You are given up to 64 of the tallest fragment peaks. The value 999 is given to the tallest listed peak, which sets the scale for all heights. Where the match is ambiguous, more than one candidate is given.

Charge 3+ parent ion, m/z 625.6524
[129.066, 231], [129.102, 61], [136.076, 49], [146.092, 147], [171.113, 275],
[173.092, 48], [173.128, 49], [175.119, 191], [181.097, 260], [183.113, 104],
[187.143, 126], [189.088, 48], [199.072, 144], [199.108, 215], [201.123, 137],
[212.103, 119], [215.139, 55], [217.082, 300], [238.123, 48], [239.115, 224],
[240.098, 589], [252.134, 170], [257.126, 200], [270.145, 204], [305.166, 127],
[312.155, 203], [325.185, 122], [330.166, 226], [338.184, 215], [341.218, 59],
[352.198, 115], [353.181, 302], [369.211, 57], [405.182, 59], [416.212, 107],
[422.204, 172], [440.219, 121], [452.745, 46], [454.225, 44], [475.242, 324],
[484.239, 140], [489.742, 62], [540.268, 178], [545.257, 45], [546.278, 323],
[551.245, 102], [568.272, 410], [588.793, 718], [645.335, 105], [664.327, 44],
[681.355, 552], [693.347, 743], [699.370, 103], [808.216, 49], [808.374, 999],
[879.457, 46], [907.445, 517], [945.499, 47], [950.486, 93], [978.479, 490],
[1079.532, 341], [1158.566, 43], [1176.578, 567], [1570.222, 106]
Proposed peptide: QQLSELPTAVDFAHYR
Estimated confidence: confident, 99%
Could also be: -
Theoretical neutral mass: 1873.9323 Da; Precursor error: +1.7 ppm; Share of listed intensity explained: 86%; Bond coverage: 12 of 15; Protein's organism: Verticillium dahliae; Precursor neutral mass: 1873.935 Da; Peptide ends: one end was not made by the enzyme
Fragment assignments: 136.076 is imm(Y), 171.113 is internal AV, 173.092 is internal TA, 173.128 is internal LS-CO, 175.119 is y1, 181.097 is internal PT-H2O, 183.113 is internal LS-H2O, 189.088 is internal SE-CO, 199.072 is internal SE-H2O, 199.108 is internal PT, 201.123 is internal LS, 217.082 is internal SE, 238.123 is y3²⁺, 239.115 is b2-H2O, 240.098 is b2-NH3, 252.134 is internal PTA-H2O, 257.126 is b2, 270.145 is internal PTA, 312.155 is internal LSE-H2O, 330.166 is internal LSE, 338.184 is y2, 352.198 is b3-H2O, 353.181 is b3-NH3, 369.211 is internal PTAV, 440.219 is b4-NH3, 454.225 is y7²⁺, 475.242 is y3, 484.239 is internal PTAVD, 489.742 is y8²⁺, 540.268 is y9²⁺, 546.278 is y4, 568.272 is b5-H2O, 588.793 is y10²⁺, 645.335 is y11²⁺, 681.355 is b6-H2O, 693.347 is y5, 699.370 is b6, 808.374 is y6, 879.457 is b8-H2O, 907.445 is y7, 950.486 is b9-H2O, 978.479 is y8, 1079.532 is y9, 1158.566 is y10-H2O, 1176.578 is y10

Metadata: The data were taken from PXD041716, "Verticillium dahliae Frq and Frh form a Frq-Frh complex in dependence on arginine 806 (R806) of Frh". Source species: Verticillium dahliae JR2. Conditions of this sample: strain: JR2; material: mycelium; medium: simulated xylem medium (liquid); time: 2 days. The digestion used trypsin. Peptides were fragmented with HCD and the spectra were recorded on Q Exactive HF.